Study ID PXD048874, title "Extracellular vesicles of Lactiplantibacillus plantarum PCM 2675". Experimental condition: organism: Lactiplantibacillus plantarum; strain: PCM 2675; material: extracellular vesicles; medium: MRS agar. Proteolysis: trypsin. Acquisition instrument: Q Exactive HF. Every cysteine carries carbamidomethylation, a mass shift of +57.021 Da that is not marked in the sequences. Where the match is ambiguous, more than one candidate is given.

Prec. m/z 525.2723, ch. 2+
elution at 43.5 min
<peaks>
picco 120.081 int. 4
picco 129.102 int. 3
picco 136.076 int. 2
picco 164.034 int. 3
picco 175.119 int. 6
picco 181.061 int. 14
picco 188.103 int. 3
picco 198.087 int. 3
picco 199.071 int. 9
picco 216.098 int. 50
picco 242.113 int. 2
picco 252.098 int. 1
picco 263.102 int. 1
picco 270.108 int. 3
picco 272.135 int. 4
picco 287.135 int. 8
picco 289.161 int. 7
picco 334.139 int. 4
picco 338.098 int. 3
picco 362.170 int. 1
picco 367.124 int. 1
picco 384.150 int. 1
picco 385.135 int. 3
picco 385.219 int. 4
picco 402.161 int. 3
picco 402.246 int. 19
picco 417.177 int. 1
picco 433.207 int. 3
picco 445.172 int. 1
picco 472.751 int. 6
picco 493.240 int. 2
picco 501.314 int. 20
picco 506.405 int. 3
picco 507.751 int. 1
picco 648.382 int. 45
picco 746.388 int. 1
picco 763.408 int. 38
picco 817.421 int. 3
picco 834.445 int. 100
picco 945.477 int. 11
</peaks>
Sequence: SQADFVINR
Confidence in the match: confident
Modifications: none | Error: -0.1 ppm | Explained intensity: 90% | Backbone bonds with an ion: 7 of 8 | Observed mass: 1048.530 Da | Order not shown by the fragments: S1-Q2
Fragment annotation:
834.45  y7
216.10  b2
648.38  y5
763.41  y6
501.31  y4
402.25  y3
945.48  y8-NH3
199.07  b2-NH3
287.14  b3
289.16  y2
472.75  y8-H2O++
175.12  y1
120.08  immonium F
272.14  y2-NH3
385.22  y3-NH3
334.14  internal-ADF
433.21  internal-ADFV
402.16  b4
385.14  b4-NH3
188.10  a2
270.11  b3-NH3
198.09  b2-H2O
817.42  y7-NH3
384.15  b4-H2O
362.17  internal-DFV
746.39  y6-NH3
263.10  internal-DF